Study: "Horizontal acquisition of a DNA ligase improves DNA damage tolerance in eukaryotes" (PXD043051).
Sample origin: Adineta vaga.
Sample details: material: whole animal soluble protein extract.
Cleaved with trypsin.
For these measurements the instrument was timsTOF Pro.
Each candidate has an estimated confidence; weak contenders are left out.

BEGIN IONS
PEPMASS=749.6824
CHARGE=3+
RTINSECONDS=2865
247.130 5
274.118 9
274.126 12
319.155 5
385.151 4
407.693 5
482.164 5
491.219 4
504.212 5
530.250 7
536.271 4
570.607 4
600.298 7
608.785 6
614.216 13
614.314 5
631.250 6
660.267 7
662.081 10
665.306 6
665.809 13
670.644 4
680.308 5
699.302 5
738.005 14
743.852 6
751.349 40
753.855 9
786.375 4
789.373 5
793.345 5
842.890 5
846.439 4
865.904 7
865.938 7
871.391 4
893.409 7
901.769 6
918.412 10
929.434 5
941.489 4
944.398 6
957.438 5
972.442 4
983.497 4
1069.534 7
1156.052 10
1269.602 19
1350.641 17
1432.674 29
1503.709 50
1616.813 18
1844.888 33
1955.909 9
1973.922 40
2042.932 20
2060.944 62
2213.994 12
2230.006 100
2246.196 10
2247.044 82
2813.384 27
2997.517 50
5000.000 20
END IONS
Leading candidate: WSENNIAYAESHDQALVGDK
Match probability: 0.99
Elemental formula: C97H143N27O35; Calculated mass: 2246.0240 Da; Error: +0.6 ppm; Matched intensity: 45%; Precursor neutral mass: 2246.025 Da; Order taken from the database: A9-E10, S11-V17, G18-K20
Peak labels:
274.118	b(2)+
319.155	y(3)+
385.151	b(3)-H2O+
614.216	b(5)-NH3+
631.250	b(5)+
743.852	y(14)-NH3++
865.904	y(16)++
1069.534	y(10)+
1269.602	y(12)+
1432.674	y(13)+
1503.709	y(14)+
1616.813	y(15)+
1844.888	y(17)+
1955.909	y(18)-H2O+
1973.922	y(18)+
2042.932	y(19)-H2O+
2060.944	y(19)+
2247.044	p+